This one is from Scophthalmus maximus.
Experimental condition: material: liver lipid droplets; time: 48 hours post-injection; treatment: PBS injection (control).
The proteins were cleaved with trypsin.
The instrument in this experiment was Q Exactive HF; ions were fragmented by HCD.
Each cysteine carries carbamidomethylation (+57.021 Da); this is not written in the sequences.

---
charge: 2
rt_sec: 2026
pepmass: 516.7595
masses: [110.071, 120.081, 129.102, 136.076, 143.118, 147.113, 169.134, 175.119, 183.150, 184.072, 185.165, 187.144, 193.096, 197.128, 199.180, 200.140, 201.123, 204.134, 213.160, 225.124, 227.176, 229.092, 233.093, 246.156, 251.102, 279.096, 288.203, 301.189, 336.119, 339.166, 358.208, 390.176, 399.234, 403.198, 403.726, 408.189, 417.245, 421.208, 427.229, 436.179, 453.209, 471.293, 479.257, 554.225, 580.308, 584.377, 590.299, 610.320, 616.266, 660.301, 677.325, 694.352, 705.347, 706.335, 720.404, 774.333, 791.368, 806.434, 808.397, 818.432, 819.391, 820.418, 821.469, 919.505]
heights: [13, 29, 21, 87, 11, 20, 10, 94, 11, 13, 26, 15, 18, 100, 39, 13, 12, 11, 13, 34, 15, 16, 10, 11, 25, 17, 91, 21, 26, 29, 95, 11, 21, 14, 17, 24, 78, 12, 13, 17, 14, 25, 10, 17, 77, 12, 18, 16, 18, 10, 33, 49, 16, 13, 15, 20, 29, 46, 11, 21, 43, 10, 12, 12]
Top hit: [Gln->pyro-Glu]-QLNNYEIR
P(correct): 99%
Modified residues: cyclisation to pyroglutamate on the N-terminus | Formula: C45H69N13O15 | Calculated mass: 1031.5036 Da | Mass error: +0.8 ppm | Matched intensity: 47% | Cleavages seen: 6 of 7 | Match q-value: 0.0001 | Observed mass: 1031.504 Da
Matched peaks:
| m/z | ion |
|---|---|
| 197.128 | a2 |
| 175.119 | y1 |
| 288.203 | y2 |
| 136.076 | imm Y |
| 417.245 | y3 |
| 580.308 | y4 |
| 694.352 | y5 |
| 225.124 | b2 |
| 677.325 | y5-NH3 |
| 339.166 | b3 |
| 791.368 | y6-NH3 |
| 399.234 | y3-H2O |
| 616.266 | b5 |
| 436.179 | b4-NH3 |
| 229.092 | internal NN |
| 453.209 | b4 |
| 808.397 | y6 |